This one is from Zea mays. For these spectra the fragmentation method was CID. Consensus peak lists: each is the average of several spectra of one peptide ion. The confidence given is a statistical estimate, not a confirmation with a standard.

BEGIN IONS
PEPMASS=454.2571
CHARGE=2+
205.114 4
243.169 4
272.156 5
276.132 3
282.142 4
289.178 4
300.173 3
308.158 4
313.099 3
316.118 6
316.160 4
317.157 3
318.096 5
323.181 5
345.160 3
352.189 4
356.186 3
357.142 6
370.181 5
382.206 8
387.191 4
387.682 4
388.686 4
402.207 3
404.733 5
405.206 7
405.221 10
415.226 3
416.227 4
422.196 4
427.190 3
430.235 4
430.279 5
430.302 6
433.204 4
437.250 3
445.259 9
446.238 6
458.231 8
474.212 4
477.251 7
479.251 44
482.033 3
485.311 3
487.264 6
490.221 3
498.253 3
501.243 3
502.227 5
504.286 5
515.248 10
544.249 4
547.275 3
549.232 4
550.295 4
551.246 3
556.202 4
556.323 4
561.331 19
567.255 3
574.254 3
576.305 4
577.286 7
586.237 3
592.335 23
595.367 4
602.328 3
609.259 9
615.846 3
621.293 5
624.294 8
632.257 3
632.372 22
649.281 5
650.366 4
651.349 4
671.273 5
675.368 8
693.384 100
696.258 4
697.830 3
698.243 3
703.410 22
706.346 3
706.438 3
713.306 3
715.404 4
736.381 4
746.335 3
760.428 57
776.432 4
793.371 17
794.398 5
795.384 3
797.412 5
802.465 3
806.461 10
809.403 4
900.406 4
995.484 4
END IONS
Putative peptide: FGAAMAIVK - confident
Modified residues: none | Formula: C42H70N10O10S | Share of listed intensity explained: 20% | Order taken from the database: I7-K9
Explained peaks: {"276.132": "b3", "430.302": "y4", "445.259": "parent-H2O²⁺", "549.232": "b6", "561.331": "y5", "632.372": "y6", "703.410": "y7", "760.428": "y8"}